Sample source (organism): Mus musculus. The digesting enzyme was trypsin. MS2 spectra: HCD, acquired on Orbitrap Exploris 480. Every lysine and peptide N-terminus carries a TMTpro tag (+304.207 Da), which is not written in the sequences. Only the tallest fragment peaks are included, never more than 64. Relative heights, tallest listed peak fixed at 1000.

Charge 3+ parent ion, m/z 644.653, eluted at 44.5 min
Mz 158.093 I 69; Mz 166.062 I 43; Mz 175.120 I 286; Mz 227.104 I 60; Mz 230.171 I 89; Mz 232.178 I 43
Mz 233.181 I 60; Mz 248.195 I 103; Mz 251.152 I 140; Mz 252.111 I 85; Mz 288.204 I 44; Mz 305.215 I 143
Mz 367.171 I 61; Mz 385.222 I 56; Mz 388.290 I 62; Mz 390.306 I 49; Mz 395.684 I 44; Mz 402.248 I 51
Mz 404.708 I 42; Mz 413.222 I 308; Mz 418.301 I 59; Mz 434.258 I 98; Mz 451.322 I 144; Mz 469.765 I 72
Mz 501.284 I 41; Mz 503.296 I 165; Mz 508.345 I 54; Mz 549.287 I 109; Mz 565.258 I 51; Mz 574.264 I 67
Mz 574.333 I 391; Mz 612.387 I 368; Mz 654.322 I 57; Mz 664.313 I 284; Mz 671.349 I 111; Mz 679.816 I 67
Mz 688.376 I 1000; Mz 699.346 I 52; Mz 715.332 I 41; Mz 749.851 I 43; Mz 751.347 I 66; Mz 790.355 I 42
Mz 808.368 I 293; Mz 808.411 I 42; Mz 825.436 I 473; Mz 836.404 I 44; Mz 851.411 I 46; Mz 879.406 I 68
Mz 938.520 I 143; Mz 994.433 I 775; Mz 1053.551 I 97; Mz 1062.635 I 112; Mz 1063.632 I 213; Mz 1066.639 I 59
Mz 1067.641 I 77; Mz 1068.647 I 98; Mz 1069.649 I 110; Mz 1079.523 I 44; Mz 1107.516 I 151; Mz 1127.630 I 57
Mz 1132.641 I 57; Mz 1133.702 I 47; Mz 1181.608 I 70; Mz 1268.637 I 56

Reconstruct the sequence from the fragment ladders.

The neutral mass is 1930.937 Da for the 3+ precursor at m/z 644.653.

The y ions, taken from the C-terminus, build up from water plus a proton (19.018):
y1 175.120: +156.102 = R
y2 288.204: +113.084 = L/I
y3 402.248: +114.044 = N
y4 503.296: +101.048 = T
y5 574.333: +71.037 = A
y6 688.376: +114.043 = N
y7 825.436: +137.060 = H
y8 938.520: +113.084 = L/I
y9 1053.551: +115.031 = D
y(n) 1181.608: +128.057 = a gap consistent with Q, or A + G
y(n) 1268.637: +87.029 = S
Beyond the last y ion, up to the whole peptide (MH+): 663.31 = an open gap

The b series is read from the N-terminus and starts from a proton (1.007):
b1 434.258: +433.251 = E with the terminal +304.21
b2 549.287: +115.029 = D
b3 664.313: +115.026 = D
b4 751.347: +87.034 = S
b5 808.368: +57.021 = G
b6 879.406: +71.038 = A
b7 994.433: +115.027 = D
b8 1107.516: +113.083 = L/I

Peptide matched to the spectrum: EDDSGADLHNATNLR, computed mass 1930.931 Da. The steps do not tell L from I, so the letters chosen there are not shown by the ladders.

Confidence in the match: almost certain, 99%
Marked peaks: y1 175.120 | y2 288.204 | y3 402.248 | y4 503.296 | y5 574.333 | y6 688.376 | y7 825.436 | y7++ 413.222 | y8 938.520 | y8++ 469.765 | y9 1053.551 | y11 1181.608 | y12 1268.637 | y14++ 749.851 | b1 434.258 | b2 549.287 | b3 664.313 | b4 751.347 | b5 808.368 | b6 879.406 | b7 994.433 | b8 1107.516 | b10++ 679.816 | b11++ 715.332 | y1-NH3 158.093 | y3-NH3 385.222 | y6-NH3 671.349 | y7-NH3 808.411 | y7-NH3++ 404.708 | b5-H2O 790.355 | a6 851.411 | a8 1079.523 | internal-LH 251.152 | internal-HN 252.111 | tag ion 305.215